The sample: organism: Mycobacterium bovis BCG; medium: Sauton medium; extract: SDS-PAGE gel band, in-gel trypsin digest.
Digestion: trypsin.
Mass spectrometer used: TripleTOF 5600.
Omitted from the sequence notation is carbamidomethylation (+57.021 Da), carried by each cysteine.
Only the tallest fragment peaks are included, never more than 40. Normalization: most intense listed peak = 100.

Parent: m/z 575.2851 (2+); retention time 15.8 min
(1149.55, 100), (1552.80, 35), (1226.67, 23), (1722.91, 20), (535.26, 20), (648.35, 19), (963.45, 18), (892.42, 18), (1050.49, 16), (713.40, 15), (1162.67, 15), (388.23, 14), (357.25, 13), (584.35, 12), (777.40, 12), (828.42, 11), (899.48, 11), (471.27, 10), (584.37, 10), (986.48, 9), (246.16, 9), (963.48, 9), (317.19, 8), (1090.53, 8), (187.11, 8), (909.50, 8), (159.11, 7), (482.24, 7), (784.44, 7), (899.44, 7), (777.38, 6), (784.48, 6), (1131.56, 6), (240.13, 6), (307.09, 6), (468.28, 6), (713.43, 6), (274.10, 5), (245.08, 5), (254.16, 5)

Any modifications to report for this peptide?
Yep: oxidation on M7.

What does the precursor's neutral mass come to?
From (m/z − 1.00728) × 2 we get 1148.556 Da.

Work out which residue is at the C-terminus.
It is arginine (R).

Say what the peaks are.
246.16 [y2]; 317.19 [y3]; 388.23 [y4]; 535.26 [y5]; 648.35 [y6]; 777.40 [y7]; 892.42 [y8]; 963.45 [y9]; 482.24 [y9^2]; 1050.49 [y10]; 187.11 [b2]; 471.27 [y5-CH4SO]; 713.40 [y7-CH4SO]; 828.42 [y8-CH4SO]; 986.48 [y10-CH4SO]; 240.13 [b3-H2O]; 159.11 [a2]; 1149.55 [parent]; 274.10 [int. SAD]

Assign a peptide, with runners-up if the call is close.
VSADELM[Oxidation]AAAR
Reliability: high, 90%

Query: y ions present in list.
y2, y3, y4, y5, y6, y7, y8, y9 and y10.

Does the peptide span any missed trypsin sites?
It has none.

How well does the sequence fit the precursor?
Theoretical m/z = 575.2821, thus error = +5.3 ppm.

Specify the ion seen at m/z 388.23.
The ion at m/z 388.23 is y4, corresponding to the last 4 residues (AAAR), charge 1+.